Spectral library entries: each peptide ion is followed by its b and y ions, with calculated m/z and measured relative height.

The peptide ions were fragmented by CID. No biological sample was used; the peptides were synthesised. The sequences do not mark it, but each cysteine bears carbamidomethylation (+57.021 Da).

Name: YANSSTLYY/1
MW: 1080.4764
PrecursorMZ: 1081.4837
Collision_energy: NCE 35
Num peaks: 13
345.145 24 y2
349.151 32 b3
436.183 52 b4
458.229 13 y3
523.215 58 b5
559.276 58 y4
624.262 91 b6
646.308 42 y5
733.340 39 y6
737.346 383 b7
847.383 447 y7
900.410 999 b8
918.420 32 y8

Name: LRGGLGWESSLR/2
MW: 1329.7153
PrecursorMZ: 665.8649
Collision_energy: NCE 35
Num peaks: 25
270.192 178 b2
288.203 120 y2
327.214 35 b3
375.235 220 y3
384.235 280 b4
389.198 92 y6++
435.235 146 b8++
462.267 836 y4
474.251 89 y8++
497.319 176 b5
522.267 186 b10++
531.272 107 y10++
554.341 113 b6
591.310 750 y5
609.323 711 y11++
740.420 399 b7
777.389 189 y6
834.410 403 y7
869.463 844 b8
947.495 141 y8
956.495 245 b9
1004.516 124 y9
1043.527 297 b10
1061.537 999 y10
1156.611 418 b11

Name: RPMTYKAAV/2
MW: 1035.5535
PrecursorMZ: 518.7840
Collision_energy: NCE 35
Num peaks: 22
189.123 54 y2
254.161 46 b2
260.160 29 y3
276.163 1 y5++
325.160 2 b5++
326.687 2 y6++
385.202 44 b3
388.255 37 y4
389.207 60 b6++
392.207 1 y7++
424.726 620 b7++
440.733 8 y8++
460.245 999 b8++
486.249 77 b4
551.319 14 y5
649.313 277 b5
652.366 7 y6
777.408 422 b6
783.407 6 y7
848.445 166 b7
880.460 41 y8
919.482 10 b8

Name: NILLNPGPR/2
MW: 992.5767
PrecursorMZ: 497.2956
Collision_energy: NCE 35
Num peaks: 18
175.119 1 y1
228.134 283 b2
272.172 35 y2
327.190 1 y6++
329.193 10 y3
341.218 278 b3
383.732 24 y7++
426.246 243 y4
440.274 19 y8++
454.302 182 b4
540.289 270 y5
568.345 150 b5
653.373 386 y6
665.398 7 b6
722.420 20 b7
766.457 999 y7
819.472 2 b8
879.541 1 y8

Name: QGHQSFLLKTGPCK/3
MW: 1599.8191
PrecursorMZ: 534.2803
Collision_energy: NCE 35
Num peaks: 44
147.113 1 y1
154.075 1 y2++
162.077 4 b3++
186.087 13 b2
202.602 7 y3++
226.106 19 b4++
231.112 11 y4++
269.622 11 b5++
281.636 48 y5++
307.143 60 y2
323.146 39 b3
343.156 27 b6++
345.684 181 y6++
399.698 38 b7++
402.226 139 y7++
404.196 135 y3
451.205 33 b4
458.768 137 y8++
461.218 296 y4
520.288 169 b9++
532.302 6 y9++
538.237 9 b5
562.265 999 y5
570.812 29 b10++
575.818 506 y10++
599.322 55 b11++
639.847 548 y11++
647.849 80 b12++
685.305 51 b6
690.360 314 y6
708.377 514 y12++
727.864 148 b13++
736.888 78 y13++
798.389 34 b7
803.444 194 y7
911.473 47 b8
916.528 51 y8
1039.568 1 b9
1063.597 10 y9
1140.616 1 b10
1150.629 9 y10
1197.637 1 b11
1278.688 1 y11
1294.690 1 b12